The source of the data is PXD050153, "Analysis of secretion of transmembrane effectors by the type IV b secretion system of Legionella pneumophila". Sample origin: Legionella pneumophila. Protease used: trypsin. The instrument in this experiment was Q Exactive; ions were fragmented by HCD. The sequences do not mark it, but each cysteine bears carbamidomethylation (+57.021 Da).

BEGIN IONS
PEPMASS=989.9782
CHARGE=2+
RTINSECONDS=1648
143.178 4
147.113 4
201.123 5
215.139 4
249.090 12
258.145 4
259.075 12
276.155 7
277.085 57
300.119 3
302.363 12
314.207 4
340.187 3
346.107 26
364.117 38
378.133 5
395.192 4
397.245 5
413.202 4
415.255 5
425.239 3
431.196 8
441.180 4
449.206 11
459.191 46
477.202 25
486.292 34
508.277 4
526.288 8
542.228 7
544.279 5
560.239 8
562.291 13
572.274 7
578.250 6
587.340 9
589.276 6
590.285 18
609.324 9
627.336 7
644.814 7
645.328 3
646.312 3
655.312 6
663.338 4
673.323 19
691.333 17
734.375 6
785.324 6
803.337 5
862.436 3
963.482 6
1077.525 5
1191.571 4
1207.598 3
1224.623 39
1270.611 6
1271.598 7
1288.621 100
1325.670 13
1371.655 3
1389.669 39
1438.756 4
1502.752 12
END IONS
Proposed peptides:
* M(ox)ESLLTPNNTQM(ox)TPLEK: 0.99
Modifications: oxidation on M1 and oxidation on M12 | Chemical formula: C82H139N21O31S2 | Error: +1.6 ppm | Intensity explained: 85% | Bond coverage: 14 of 16 | Neutral mass: 1977.942 Da
Fragment annotation:
m/z 1288.621: y11
m/z 277.085: b2
m/z 459.191: b4-H2O
m/z 1389.669: y12
m/z 1224.623: y11-CH4SO
m/z 364.117: b3
m/z 486.292: y4
m/z 346.107: b3-H2O
m/z 477.202: b4
m/z 673.323: b6-H2O
m/z 590.285: b5
m/z 691.333: b6
m/z 1325.670: y12-CH4SO
m/z 562.291: a5
m/z 259.075: b2-H2O
m/z 249.090: a2
m/z 1502.752: y13
m/z 449.206: a4
m/z 587.340: y5
m/z 526.288: b5-CH4SO
m/z 572.274: b5-H2O
m/z 627.336: b6-CH4SO
m/z 1271.598: y11-NH3
m/z 644.814: y11^2+
m/z 276.155: y2
m/z 734.375: y6
m/z 1270.611: y11-H2O
m/z 963.482: y8
m/z 201.123: int(SL)
m/z 1077.525: y9
m/z 415.255: int(SLLT)
m/z 413.202: b4-CH4SO
m/z 663.338: a6
m/z 1438.756: y13-CH4SO
m/z 147.113: y1
m/z 1191.571: y10
m/z 258.145: y2-H2O
m/z 215.139: int(LT)
m/z 314.207: int(SLL)
m/z 300.119: b3-CH4SO
m/z 1371.655: y12-H2O
m/z 340.187: int(PLE)
m/z 862.436: y7